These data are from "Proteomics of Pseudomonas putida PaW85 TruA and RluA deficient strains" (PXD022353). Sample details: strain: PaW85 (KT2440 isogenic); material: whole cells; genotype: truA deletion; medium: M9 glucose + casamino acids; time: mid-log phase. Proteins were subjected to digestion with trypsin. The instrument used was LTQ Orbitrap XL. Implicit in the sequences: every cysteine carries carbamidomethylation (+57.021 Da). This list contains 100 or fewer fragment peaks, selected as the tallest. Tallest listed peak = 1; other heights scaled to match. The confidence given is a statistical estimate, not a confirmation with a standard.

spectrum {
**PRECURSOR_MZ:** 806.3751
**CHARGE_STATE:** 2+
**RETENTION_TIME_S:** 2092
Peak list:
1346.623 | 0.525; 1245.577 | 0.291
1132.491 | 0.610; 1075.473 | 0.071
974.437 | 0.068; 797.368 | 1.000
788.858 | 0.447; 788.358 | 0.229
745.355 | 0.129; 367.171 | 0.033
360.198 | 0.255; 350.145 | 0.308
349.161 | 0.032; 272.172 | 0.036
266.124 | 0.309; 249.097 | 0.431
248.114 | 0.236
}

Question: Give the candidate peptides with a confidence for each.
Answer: QHTLGTNDQAADNAR
How sure: secure
Other contenders: none

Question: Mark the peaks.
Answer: 248.114 b2-18, 249.097 b2-17, 266.124 b2, 349.161 b3-18, 350.145 b3-17, 360.198 y3, 367.171 b3, 745.355 y7, 797.368 parent-18^2+, 1075.473 y10, 1132.491 y11, 1245.577 y12, 1346.623 y13